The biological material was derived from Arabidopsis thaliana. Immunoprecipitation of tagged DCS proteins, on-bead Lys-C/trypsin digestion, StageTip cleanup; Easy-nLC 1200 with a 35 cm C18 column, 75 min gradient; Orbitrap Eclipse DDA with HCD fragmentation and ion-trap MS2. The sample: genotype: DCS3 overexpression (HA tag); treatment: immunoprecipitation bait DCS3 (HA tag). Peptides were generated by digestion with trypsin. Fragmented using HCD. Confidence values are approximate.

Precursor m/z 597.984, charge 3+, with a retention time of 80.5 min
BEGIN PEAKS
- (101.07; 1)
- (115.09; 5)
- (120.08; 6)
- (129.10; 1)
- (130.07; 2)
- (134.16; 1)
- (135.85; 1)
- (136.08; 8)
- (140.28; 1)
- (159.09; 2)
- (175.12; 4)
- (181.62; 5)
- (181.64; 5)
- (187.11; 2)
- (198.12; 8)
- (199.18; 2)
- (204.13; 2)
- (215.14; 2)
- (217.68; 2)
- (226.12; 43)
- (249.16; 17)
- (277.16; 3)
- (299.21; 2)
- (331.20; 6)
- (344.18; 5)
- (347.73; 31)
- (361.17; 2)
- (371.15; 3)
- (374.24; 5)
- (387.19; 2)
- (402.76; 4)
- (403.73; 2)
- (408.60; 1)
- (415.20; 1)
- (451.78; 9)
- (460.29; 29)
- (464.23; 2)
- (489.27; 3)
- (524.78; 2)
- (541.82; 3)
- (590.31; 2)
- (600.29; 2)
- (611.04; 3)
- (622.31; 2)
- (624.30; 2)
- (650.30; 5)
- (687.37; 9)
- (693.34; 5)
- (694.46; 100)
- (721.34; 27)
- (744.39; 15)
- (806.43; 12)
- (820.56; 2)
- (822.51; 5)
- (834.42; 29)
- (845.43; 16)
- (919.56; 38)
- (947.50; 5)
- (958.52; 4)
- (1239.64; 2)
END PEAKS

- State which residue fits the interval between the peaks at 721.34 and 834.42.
  The interval measures 113.08 and matches leucine or isoleucine (L/I), residue mass 113.08.

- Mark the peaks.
  y1-18 129.10, Y immonium 136.08, W immonium 159.09, y2-17 187.11, y2 204.13, y3-18 299.21, y7^2 344.18, b6^2 361.17, int. GPTD 371.15, y4 374.24, b4 464.23, y5 489.27, b9^2 524.78, y6 590.31, a5 622.31, b5 650.30, y7 687.37, a6 693.34, b6 721.34, y8 744.39, a7 806.43, b7 834.42, y9 845.43, b8 947.50, y10 958.52

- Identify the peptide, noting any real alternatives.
  RYGSWAIITGPTDGIGK - 0.99